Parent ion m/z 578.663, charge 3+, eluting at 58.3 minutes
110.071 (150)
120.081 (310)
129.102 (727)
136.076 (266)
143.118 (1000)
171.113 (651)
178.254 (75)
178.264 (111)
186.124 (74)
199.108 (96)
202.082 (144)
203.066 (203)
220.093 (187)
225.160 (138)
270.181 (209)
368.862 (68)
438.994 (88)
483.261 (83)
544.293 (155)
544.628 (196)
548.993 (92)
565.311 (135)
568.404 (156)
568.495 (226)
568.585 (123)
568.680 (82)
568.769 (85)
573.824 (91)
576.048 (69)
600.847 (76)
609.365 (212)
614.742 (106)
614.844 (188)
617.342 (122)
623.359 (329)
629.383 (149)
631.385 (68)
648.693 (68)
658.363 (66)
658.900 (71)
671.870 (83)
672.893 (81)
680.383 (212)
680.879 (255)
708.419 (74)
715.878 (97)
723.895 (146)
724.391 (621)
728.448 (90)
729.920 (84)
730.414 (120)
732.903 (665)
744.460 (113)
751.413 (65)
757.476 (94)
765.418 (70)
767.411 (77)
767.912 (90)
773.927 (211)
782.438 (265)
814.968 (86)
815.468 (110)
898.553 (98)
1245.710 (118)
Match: GIVPLRYVKFQNVNS
Confidence: good
PTMs: none
Elemental formula: C80H128N22O21
Calculated monoisotopic mass: 1732.9624 Da
Bond coverage: 6 of 14
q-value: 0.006
Taxon: Homo sapiens
Observed mass: 1732.967 Da
Order not shown by the fragments: G1-I2, P4-V8, K9-N12
What each peak is: 120.081 [immonium F], 136.076 [immonium Y], 143.118 [a2], 171.113 [b2], 202.082 [y2-H2O], 203.066 [y2-NH3], 220.093 [y2], 270.181 [b3], 629.383 [int PLRYV], 708.419 [b12++], 723.895 [y12-H2O++], 724.391 [y12-NH3++], 732.903 [y12++], 757.476 [int PLRYVK], 773.927 [y13-NH3++], 782.438 [y13++], 814.968 [b14++], 815.468 [b14++ isotope], 898.553 [b8]

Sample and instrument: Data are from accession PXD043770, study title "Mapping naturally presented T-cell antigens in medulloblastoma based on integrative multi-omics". The sample is from Homo sapiens. Which protease was used? None; the peptides were measured undigested. These are HCD spectra acquired on Orbitrap Fusion Lumos.